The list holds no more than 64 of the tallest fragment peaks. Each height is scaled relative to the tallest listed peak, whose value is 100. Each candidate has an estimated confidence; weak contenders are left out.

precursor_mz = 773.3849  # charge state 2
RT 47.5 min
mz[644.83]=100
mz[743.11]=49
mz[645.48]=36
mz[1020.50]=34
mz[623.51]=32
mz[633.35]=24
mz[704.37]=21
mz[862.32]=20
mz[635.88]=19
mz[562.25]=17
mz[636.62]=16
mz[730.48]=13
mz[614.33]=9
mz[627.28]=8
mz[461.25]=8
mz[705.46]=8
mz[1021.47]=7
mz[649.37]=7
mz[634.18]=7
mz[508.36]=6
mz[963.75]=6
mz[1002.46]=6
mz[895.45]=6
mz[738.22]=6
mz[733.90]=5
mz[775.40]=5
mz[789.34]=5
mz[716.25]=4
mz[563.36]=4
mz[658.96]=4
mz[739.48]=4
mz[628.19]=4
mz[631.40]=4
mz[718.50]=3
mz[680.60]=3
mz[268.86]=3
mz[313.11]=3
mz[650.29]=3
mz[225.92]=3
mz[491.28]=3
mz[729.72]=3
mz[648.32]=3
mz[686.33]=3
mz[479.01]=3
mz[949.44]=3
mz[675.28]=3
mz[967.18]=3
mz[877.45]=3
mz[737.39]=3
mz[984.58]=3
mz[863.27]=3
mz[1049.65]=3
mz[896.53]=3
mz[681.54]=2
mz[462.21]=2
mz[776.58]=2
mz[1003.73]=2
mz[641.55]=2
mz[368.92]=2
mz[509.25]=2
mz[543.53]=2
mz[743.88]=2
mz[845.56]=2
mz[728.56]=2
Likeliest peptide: EGAPK[+43.0058]GTSAAATGQTR 0.90
Theoretical neutral mass: 1544.7543 Da | Mass error: +0.6 ppm | Bonds covered: 8 of 15 | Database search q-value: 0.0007 | Protein: Protein kinase domain-containing protein (CFC21_041441, A0A9R1JU98) | Observed mass: 1544.755 Da | Residues whose order the peaks leave open: E1-A3, P4-K5, G6-T7, G13-R16
Identified fragments: 461.25 y4, 462.21 y4 13C, 562.25 y5, 563.36 y5 13C, 627.28 b14-NH3²⁺ or b14-H2O²⁺, 633.35 y6, 634.18 y6 13C, 635.88 b14²⁺ or y13-H2O²⁺, 644.83 y13²⁺, 704.37 y7, 705.46 y7 13C, 775.40 y8, 776.58 y8 13C, 862.32 y9, 863.27 y9 13C, 895.45 b10-H2O, 984.58 b11, 1002.46 y11-H2O, 1020.50 y11, 1021.47 y11 13C

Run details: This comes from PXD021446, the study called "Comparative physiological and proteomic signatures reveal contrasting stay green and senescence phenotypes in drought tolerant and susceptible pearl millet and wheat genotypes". Species in the dataset: Triticum aestivum and [Pennisetum] glaucum subsp. monodii. Sample conditions: extract: total protein, SDS-PAGE pre-fractionated, in-gel tryptic digest. Proteolysis was carried out with trypsin. Recorded with CID fragmentation (instrument: LTQ Orbitrap Elite). MS2 resolution: low (0.5 m/z tolerance).